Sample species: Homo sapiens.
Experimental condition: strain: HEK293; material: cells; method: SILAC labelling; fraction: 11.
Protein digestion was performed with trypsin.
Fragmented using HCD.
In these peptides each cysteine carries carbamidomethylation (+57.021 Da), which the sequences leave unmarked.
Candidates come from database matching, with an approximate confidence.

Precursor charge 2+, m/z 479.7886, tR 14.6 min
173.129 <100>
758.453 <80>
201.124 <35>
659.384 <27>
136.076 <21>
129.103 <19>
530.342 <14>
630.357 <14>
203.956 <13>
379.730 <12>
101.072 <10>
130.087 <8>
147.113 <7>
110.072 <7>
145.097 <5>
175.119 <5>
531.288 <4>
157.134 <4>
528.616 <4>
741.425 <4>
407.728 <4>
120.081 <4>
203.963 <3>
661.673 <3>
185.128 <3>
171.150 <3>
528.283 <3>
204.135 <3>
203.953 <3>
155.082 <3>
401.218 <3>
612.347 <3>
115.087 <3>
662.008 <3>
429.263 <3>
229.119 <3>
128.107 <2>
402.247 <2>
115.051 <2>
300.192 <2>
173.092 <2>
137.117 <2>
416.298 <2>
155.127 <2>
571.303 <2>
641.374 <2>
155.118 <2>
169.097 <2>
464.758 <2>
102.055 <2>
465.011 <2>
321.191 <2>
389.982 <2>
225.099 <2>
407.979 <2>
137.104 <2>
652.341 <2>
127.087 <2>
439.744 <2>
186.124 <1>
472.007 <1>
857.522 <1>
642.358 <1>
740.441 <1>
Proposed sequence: TVVENIRK, probability 99%
Modified residues: none
Chemical formula: C41H75N13O13
Calculated mass: 957.5607 Da
Error: +2.0 ppm
Explained intensity: 66%
Bond coverage: 6 of 7
Protein match: Nuclear pore complex protein Nup107 (NUP107, P57740)
Location: 638-645
Protein's organism: Homo sapiens
Stretches of unproven order: I6-R7
Fragment assignments:
173.129 <100> [a2]
758.453 <80> [y6]
201.124 <35> [b2]
659.384 <27> [y5]
136.076 <21> [unassigned]
129.103 <19> [y1-H2O]
530.342 <14> [y4]
630.357 <14> [unassigned]
203.956 <13> [unassigned]
379.730 <12> [y6++]
101.072 <10> [unassigned]
130.087 <8> [y1-NH3]
147.113 <7> [y1]
110.072 <7> [unassigned]
145.097 <5> [unassigned]
175.119 <5> [unassigned]
531.288 <4> [unassigned]
157.134 <4> [unassigned]
528.616 <4> [unassigned]
741.425 <4> [y6-NH3]
407.728 <4> [unassigned]
120.081 <4> [unassigned]
203.963 <3> [unassigned]
661.673 <3> [unassigned]
185.128 <3> [unassigned]
171.150 <3> [unassigned]
528.283 <3> [unassigned]
204.135 <3> [unassigned]
203.953 <3> [unassigned]
155.082 <3> [unassigned]
401.218 <3> [unassigned]
612.347 <3> [unassigned]
115.087 <3> [unassigned]
662.008 <3> [unassigned]
429.263 <3> [y7++]
229.119 <3> [int. VE]
128.107 <2> [unassigned]
402.247 <2> [unassigned]
115.051 <2> [unassigned]
300.192 <2> [b3]
173.092 <2> [unassigned]
137.117 <2> [unassigned]
416.298 <2> [y3]
155.127 <2> [unassigned]
571.303 <2> [unassigned]
641.374 <2> [y5-H2O]
155.118 <2> [unassigned]
169.097 <2> [unassigned]
464.758 <2> [unassigned]
102.055 <2> [imm. E]
465.011 <2> [unassigned]
321.191 <2> [y5-H2O++]
389.982 <2> [unassigned]
225.099 <2> [unassigned]
407.979 <2> [unassigned]
137.104 <2> [unassigned]
652.341 <2> [unassigned]
127.087 <2> [unassigned]
439.744 <2> [unassigned]
186.124 <1> [unassigned]
472.007 <1> [unassigned]
857.522 <1> [y7]
642.358 <1> [y5-NH3]
740.441 <1> [y6-H2O]